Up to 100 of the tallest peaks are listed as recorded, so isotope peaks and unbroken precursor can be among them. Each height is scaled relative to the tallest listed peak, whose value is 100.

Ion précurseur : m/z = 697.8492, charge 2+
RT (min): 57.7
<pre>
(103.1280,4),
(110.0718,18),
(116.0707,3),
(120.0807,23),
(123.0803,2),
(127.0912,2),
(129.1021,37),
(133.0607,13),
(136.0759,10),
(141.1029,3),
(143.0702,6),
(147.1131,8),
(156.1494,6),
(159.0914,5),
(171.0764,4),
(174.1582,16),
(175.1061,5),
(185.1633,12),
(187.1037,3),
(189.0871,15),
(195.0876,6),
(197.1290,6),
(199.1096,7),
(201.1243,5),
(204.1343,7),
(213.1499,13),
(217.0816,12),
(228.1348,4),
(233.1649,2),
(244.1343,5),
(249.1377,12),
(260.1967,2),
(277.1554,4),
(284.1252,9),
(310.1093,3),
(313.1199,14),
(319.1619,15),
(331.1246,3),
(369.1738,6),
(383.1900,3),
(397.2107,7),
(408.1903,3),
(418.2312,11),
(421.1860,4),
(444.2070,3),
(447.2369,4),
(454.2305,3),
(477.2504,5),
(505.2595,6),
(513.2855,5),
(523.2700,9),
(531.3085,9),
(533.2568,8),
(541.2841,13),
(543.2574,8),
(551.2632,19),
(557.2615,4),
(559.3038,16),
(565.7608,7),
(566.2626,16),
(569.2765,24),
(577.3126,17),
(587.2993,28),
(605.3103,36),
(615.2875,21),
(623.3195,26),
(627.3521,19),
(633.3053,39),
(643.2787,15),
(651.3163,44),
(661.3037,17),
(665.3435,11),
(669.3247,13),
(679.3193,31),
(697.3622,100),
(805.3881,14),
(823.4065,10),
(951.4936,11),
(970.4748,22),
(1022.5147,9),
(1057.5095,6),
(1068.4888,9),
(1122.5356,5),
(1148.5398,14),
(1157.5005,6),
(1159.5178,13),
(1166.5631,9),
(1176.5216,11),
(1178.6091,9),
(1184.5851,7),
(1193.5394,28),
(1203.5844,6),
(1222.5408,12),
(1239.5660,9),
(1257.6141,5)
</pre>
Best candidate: SEGGLSFWIVN(deam)GK
Assignment confidence: fairly confident, 90%
Runners-up: -
PTMs: deamidation on N11 | Elemental formula: C64H95N15O20 | Precursor mass error: -2.8 ppm | Bond coverage: 8 of 12 | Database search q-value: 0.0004 | Neutral mass: 1393.684 Da | Order not fixed by the main ion series: S1-E2, S6-W8
Peak annotations: 120.0807 [imm(F)]; 129.1021 [y1-H2O]; 147.1131 [y1]; 159.0914 [imm(W)]; 189.0871 [a2]; 204.1343 [y2]; 217.0816 [b2]; 313.1199 [b4-H2O]; 319.1619 [y3]; 331.1246 [b4]; 418.2312 [y4]; 444.2070 [b5]; 531.3085 [y5]; 951.4936 [y8]; 1178.6091 [y11]

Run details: The protease here was trypsin.